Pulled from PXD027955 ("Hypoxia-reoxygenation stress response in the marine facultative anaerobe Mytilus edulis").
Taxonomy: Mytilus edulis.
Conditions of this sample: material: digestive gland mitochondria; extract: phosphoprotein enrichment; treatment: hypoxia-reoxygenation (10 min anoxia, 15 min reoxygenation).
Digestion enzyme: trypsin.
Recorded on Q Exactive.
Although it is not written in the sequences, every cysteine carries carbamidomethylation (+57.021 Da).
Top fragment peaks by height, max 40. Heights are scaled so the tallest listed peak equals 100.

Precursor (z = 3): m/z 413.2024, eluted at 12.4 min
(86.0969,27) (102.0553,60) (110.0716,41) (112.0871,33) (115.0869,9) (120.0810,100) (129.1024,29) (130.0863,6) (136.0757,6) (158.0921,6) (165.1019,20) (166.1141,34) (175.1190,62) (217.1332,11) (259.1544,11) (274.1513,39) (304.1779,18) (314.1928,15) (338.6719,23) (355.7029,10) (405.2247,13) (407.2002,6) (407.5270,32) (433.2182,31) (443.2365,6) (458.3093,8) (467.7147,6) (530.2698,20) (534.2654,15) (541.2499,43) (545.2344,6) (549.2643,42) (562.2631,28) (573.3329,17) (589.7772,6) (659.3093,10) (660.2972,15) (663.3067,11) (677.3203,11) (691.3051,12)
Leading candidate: RFEEESERR, 99%
PTMs: none | Chemical formula: C50H80N18O19 | Calculated monoisotopic mass: 1236.5847 Da | Error: +0.5 ppm | Explained intensity: 70% | Bonds covered: 7 of 8 | From protein: RDX (MEDL_36806, A0A8S3T3C9) | Protein positions: 346-354 | Neutral mass: 1236.585 Da | Order taken from the database: S6-E7
Ion assignments: y1 = 175.1190 | y2^2 = 166.1141 | y4^2 = 274.1513 | y5^2 = 338.6719 | y7^2 = 467.7147 | y8^2 = 541.2499 | b2 = 304.1779 | b3 = 433.2182 | b4 = 562.2631 | b5 = 691.3051 | y1-NH3 = 158.0921 | y2-NH3 = 314.1928 | y3-NH3 = 443.2365 | y4-NH3 = 530.2698 | y5-NH3 = 659.3093 | b4-NH3 = 545.2344 | a3 = 405.2247 | a4 = 534.2654 | a5 = 663.3067 | precursor-H2O^3 = 407.2002 | precursor-NH3^3 = 407.5270 | immonium E = 102.0553 | immonium R-NH3 = 112.0871 | immonium F = 120.0810